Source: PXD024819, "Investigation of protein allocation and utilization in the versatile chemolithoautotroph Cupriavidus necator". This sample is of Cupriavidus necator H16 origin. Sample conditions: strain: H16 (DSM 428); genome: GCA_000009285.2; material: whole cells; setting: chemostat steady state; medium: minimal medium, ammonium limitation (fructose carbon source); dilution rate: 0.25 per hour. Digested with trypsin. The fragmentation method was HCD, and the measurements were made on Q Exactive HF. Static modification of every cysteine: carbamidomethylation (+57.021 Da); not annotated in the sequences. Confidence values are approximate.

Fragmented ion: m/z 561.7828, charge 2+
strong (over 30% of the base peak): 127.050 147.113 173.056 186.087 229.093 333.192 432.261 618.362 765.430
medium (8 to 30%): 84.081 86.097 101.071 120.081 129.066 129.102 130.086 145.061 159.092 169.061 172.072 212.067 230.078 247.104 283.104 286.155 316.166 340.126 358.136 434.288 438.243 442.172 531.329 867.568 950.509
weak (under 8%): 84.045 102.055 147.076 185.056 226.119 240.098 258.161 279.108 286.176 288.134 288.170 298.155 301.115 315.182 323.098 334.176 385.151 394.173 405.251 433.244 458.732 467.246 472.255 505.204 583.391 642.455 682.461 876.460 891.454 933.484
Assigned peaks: 147.113 = y1 +K | 333.192 = y2 +W | 432.261 = y3 +V | 531.329 = y4 +V | 618.362 = y5 +S | 765.430 = y6 +F | 950.509 = y8 +GQ | 173.056 = b2 +GD | 230.078 = b3 +G | 358.136 = b4 +Q | 505.204 = b5 +F | 129.102 = y1-H2O | 130.086 = y1-NH3 | 315.182 = y2-H2O | 316.166 = y2-NH3 | 876.460 = y7-NH3 | 438.243 = y7-H2O²⁺ | 933.484 = y8-NH3 | 467.246 = y8-NH3²⁺ | 212.067 = b3-H2O | 340.126 = b4-H2O | 145.061 = a2 | 186.087 = int(GQ) | 258.161 = int(VW-CO) | 286.155 = int(VW) | 286.176 = int(SVV) | 301.115 = int(DGQ) | 334.176 = int(FSV) | 433.244 = int(FSVV) | 472.255 = int(SVVW) | 84.045 = Imm-Q-NH3 | 84.081 = Imm-K-NH3 | 101.071 = Imm-Q | 120.081 = Imm-F | 159.092 = Imm-W
Leading candidate: GDGQFSVVWK
Confidence: 0.99
Molecular formula: C52H75N13O15 | Monoisotopic mass: 1121.5506 Da | Backbone bonds with an ion: 8 of 9 | Observed mass: 1121.551 Da